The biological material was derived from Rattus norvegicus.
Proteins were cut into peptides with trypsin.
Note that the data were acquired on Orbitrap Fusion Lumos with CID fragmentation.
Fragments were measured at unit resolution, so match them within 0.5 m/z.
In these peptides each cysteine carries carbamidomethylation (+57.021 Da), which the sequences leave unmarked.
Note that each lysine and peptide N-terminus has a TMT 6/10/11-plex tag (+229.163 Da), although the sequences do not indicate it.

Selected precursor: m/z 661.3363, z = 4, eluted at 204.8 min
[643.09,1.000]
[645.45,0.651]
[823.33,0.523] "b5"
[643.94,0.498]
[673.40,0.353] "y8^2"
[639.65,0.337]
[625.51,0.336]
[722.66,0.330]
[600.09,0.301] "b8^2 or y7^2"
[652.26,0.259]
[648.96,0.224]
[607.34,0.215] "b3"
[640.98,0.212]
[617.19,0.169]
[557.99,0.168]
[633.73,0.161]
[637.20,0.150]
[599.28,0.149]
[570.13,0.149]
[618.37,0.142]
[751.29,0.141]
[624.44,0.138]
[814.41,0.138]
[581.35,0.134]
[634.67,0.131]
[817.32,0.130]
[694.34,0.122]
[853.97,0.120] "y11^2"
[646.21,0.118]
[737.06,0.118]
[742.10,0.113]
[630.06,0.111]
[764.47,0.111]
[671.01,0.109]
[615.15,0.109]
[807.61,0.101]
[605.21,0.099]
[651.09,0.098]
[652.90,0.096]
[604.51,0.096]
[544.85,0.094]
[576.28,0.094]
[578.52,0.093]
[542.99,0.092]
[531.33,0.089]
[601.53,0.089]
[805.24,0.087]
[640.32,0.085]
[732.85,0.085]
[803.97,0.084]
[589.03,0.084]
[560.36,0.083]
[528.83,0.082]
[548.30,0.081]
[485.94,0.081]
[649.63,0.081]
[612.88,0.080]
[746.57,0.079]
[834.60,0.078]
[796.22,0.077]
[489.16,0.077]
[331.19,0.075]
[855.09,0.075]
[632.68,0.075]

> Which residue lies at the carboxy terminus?
Arginine (R)

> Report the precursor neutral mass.
The neutral mass is 2641.316 Da, from (m/z − 1.00728) × 4.

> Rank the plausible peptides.
YDVDTLDM(+15.99)VFLDHWKDR
Match confidence: secure

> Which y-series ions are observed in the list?
y8 and y11.